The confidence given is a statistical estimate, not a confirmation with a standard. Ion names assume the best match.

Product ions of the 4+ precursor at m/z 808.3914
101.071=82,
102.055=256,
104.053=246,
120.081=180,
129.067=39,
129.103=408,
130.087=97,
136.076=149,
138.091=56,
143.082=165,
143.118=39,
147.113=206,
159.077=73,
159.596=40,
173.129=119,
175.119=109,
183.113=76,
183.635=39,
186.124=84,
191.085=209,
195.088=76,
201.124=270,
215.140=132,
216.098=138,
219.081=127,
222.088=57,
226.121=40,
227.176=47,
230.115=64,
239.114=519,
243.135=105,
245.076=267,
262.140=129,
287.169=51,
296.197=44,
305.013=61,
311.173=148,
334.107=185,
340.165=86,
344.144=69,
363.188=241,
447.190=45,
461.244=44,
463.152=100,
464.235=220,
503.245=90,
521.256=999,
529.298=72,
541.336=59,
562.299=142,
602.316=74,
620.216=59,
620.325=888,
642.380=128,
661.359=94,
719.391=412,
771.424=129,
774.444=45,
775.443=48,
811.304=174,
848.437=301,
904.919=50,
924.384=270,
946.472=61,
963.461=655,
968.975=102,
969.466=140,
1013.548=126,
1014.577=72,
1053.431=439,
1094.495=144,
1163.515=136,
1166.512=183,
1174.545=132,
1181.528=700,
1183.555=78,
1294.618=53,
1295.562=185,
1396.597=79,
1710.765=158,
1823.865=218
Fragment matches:
y1	147.113
y2	262.140
y3	363.188
y4	464.235
y5	521.256
y6	620.325
y7	719.391
y8	848.437
y9	963.461
y10	1094.495
y11	1181.528
y12	1294.618
b2	239.114
b3	340.165
b8	811.304
b9	924.384
b10	1053.431
b11	1166.512
b12	1295.562
b13	1396.597
b16	1710.765
b17	1823.865
b18^2	968.975
y1-18	129.103
y1-17	130.087
y5-18	503.245
y6-18	602.316
y11-18	1163.515
b22-17^2	1183.555
int(TG)	159.077
int(IS-28)	173.129
int(IS-18)	183.113
int(GK)	186.124
int(SM-28)	191.085
int(IS)	201.124
int(IE-28)	215.140
int(SM)	219.081
int(LI)	227.176
int(IE)	243.135
int(DE)	245.076
int(SMD)	334.107
int(DEV)	344.144
int(ISMD)	447.190
int(SMDE)	463.152
imm(E)	102.055
imm(M)	104.053
Peptide call: THTMEN(-17.03)GGIELETGKELIISMDEVVGTTDK
ID confidence: leaning, 70%
Not ruled out: nothing close
Neutral mass: 3229.536 Da

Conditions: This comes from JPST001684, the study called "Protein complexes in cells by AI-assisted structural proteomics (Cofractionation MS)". Material from Bacillus subtilis subsp. subtilis str. 168 was analysed. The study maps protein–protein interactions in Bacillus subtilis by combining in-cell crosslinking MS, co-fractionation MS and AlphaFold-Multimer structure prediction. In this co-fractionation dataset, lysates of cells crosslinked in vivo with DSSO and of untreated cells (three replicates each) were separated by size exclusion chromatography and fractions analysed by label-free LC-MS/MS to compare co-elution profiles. Conditions of this sample: strain: 168. The proteins had been digested by trypsin. Measurements were performed with Q Exactive as the instrument.